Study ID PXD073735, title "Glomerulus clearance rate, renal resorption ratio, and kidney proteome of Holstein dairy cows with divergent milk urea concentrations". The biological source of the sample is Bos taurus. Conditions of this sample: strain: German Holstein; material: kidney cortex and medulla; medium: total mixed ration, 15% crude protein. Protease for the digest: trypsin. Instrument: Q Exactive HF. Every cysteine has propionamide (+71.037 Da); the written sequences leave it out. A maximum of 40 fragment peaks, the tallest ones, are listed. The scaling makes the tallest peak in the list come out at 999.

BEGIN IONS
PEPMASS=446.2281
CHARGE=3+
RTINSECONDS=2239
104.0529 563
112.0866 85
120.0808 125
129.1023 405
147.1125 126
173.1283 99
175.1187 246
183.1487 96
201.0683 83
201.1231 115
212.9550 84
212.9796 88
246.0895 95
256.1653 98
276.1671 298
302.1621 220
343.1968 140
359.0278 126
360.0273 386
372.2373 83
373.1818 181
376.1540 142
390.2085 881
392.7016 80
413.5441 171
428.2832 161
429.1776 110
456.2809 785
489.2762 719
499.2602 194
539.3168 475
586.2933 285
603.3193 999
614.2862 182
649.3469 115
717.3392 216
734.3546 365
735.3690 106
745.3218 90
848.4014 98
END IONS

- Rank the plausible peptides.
  KVDLM(ox)MNVNTR (probable) / KVDLMM(ox)NVNTR (unlikely)

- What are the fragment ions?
    104.0529 immonium M
  112.0866 immonium R-NH3
  175.1187 y1
  246.0895 MN internal
  276.1671 y2
  302.1621 b5++
  343.1968 b3
  373.1818 y3-NH3
  376.1540 DLM(ox) internal
  390.2085 y3
  428.2832 a4
  456.2809 b4
  489.2762 y4
  539.3168 b5-CH4SO
  586.2933 b5-NH3
  603.3193 b5
  734.3546 b6
  848.4014 b7

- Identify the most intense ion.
  m/z 603.3193 is b5: the first 5 residues (KVDLM), charge 1+.

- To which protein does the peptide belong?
  Hydroxysteroid dehydrogenase-like protein 2 (HSDL2, A4FUZ6), residues 117 to 127.

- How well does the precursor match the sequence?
  theoretical_mz=446.2286; error=-1.1 ppm.

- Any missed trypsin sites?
  missed=1; after K1.